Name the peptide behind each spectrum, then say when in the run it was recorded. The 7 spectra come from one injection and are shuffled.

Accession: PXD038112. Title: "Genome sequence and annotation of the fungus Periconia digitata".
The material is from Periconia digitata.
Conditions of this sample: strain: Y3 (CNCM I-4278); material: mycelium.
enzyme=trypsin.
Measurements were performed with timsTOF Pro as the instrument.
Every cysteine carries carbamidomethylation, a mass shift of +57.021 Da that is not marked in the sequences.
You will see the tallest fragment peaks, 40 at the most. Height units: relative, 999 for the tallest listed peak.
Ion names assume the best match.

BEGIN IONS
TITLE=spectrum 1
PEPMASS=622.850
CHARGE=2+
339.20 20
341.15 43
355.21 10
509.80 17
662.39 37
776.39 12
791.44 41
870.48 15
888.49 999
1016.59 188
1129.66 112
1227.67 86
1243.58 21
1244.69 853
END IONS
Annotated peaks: 888.49: y7, 1244.69: parent, 1016.59: y8, 1129.66: y9, 791.44: y6, 662.39: y5, 339.20: b3-H2O, 870.48: y7-H2O
Putative IDs:
1) DLKPENLLFR: firm
RT (min): 31.1

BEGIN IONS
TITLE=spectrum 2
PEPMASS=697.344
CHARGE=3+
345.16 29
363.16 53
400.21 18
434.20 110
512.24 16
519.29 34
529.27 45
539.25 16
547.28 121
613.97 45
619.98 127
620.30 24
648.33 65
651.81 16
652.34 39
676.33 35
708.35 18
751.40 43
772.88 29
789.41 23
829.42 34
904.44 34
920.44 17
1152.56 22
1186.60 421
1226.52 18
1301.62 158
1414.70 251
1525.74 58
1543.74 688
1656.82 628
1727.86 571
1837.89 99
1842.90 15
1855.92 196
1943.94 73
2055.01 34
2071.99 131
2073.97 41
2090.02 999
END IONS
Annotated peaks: 2090.02: parent, 1543.74: y13, 1656.82: y14, 1727.86: y15, 1414.70: y12, 1855.92: y16, 1301.62: y11, 547.28: b5, 434.20: b4, 1837.89: y16-H2O, 1525.74: y13-H2O, 363.16: b3, 529.27: b5-H2O, 751.40: y6, 652.34: y5, 904.44: b8, 519.29: a5, 345.16: b3-H2O, 789.41: b7, 400.21: int(SQAI), 539.25: y4
Putative IDs:
1) FSQAIELDPSNHVLYSNR: firm
RT (min): 28.6

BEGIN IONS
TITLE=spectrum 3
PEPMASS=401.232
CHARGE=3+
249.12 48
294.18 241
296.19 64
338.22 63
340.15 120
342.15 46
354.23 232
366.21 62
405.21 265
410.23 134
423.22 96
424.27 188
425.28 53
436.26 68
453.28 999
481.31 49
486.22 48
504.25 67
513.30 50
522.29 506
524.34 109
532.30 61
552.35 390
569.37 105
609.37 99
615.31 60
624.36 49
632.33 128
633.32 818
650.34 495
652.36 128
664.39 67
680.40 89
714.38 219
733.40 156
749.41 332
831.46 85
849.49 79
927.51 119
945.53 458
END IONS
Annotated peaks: 453.28: b5, 633.32: y5-NH3, 522.29: y4, 650.34: y5, 945.53: y8, 552.35: b6, 749.41: y6, 405.21: y3-H2O, 294.18: y2, 632.33: y5-H2O, 652.36: int(PVVQVE), 927.51: y8-H2O, 423.22: y3, 680.40: b7, 831.46: y7-NH3, 436.26: b5-NH3, 296.19: int(PVV), 425.28: a5
Putative IDs:
1) AGKPVVQVEFK: firm
RT (min): 16.0

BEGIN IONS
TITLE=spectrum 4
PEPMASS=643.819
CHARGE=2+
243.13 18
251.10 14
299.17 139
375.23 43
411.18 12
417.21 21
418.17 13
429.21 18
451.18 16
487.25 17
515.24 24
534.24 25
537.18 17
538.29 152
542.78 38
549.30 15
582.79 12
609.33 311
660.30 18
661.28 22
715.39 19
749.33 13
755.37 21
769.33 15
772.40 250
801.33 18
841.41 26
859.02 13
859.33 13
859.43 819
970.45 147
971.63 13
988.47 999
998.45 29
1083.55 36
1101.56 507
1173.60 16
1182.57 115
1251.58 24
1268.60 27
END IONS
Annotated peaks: 988.47: y8, 859.43: y7, 1101.56: y9, 609.33: y5, 772.40: y6, 538.29: y4, 970.45: y8-H2O, 299.17: b3, 375.23: y3, 1083.55: y9-H2O, 841.41: y7-H2O, 515.24: b5, 661.28: b6-NH3, 755.37: y6-NH3, 660.30: b6-H2O, 243.13: int(LE), 451.18: int(ESYA), 749.33: b7, 411.18: b4-NH3
Putative IDs:
1) NALESYAYSLR: firm
RT (min): 28.2

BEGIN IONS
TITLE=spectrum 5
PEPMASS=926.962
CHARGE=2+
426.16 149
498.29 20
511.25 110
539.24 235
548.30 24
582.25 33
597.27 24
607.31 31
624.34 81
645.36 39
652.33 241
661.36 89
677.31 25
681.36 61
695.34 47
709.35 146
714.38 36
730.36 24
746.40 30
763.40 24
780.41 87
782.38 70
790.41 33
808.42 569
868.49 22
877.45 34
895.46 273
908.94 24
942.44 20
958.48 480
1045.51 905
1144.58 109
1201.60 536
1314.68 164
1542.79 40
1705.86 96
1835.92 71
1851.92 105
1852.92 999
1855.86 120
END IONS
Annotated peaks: 1852.92: parent, 1045.51: y10, 808.42: b7, 1201.60: y12, 958.48: y9, 895.46: b8, 652.33: b5, 539.24: b4, 1314.68: y13, 426.16: b3, 709.35: b6, 511.25: a4, 1144.58: y11, 1705.86: y16, 624.34: a5, 681.36: a6, 1542.79: y15, 714.38: y14++, 877.45: b8-H2O, 790.41: b7-H2O, 746.40: y7
Putative IDs:
1) FYDILGVSPDASEAQLK: firm
RT (min): 36.0

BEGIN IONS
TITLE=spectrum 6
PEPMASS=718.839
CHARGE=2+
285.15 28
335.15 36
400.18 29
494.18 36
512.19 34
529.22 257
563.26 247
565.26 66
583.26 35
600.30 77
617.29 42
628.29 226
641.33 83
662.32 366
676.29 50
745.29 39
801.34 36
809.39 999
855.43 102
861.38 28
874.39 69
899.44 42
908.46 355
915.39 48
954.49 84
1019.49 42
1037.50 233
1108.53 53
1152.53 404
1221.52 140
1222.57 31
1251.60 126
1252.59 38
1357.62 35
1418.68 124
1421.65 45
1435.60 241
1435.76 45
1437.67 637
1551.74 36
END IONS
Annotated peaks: 809.39: y6, 1152.53: y9, 662.32: y5, 908.46: y7, 529.22: b5, 563.26: y4, 1037.50: y8, 628.29: b6, 1251.60: y10, 600.30: a6, 1019.49: y8-H2O, 335.15: y2, 512.19: b5-NH3, 400.18: b4, 285.15: b3
Putative IDs:
1) ANVDEVFVDLCR: firm
RT (min): 33.1

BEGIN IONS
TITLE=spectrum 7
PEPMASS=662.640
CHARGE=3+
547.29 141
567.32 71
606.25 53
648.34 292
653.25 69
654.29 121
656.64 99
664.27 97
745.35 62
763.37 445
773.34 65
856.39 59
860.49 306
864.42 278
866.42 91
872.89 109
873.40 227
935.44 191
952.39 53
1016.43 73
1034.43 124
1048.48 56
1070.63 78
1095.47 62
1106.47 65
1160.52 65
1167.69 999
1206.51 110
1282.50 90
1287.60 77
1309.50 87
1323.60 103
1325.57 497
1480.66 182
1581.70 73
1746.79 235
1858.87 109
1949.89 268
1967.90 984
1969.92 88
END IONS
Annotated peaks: 1325.57: y11-H2O, 763.37: y6, 648.34: y5, 864.42: y7, 873.40: y14++ 13C, 935.44: y8, 1480.66: y12, 547.29: y4, 1034.43: b8-NH3, 1206.51: b10-NH3, 872.89: y14++, 656.64: parent-H2O+++, 1581.70: y13, 773.34: b6-NH3, 745.35: y6-H2O, 1095.47: y9
Putative IDs:
1) QIYTHFTCATDTMQIR: firm
RT (min): 25.9